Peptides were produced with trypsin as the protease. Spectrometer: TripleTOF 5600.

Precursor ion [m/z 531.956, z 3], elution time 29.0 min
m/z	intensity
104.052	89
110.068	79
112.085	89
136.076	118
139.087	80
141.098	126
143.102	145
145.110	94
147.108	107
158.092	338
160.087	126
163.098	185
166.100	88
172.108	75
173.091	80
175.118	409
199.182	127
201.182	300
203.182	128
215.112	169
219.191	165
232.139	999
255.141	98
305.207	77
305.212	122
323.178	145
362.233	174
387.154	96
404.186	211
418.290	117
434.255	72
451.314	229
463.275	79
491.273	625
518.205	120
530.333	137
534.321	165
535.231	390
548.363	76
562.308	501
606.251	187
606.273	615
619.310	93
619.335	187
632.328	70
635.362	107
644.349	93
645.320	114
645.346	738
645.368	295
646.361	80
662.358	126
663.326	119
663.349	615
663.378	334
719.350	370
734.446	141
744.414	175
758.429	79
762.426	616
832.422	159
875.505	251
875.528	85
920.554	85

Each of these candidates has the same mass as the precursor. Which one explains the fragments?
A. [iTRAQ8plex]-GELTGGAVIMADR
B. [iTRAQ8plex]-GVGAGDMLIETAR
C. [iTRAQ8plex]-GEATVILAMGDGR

[iTRAQ8plex]-GEATVILAMGDGR, labeled C.

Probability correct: 99%
Fragment ions: 104.052 (imm M), 112.085 (imm R-NH3), 158.092 (y1-NH3), 173.091 (int. AT), 175.118 (y1), 215.112 (y2-NH3), 232.139 (y2), 305.212 (tag ion), 362.233 (b1), 387.154 (y4-NH3), 404.186 (y4), 463.275 (a2), 491.273 (b2), 518.205 (y5-NH3), 534.321 (a3), 535.231 (y5), 562.308 (b3), 606.273 (y6), 635.362 (a4), 645.346 (b4-H2O), 663.349 (b4), 719.350 (y7), 744.414 (b5-H2O), 762.426 (b5), 832.422 (y8), 875.505 (b6)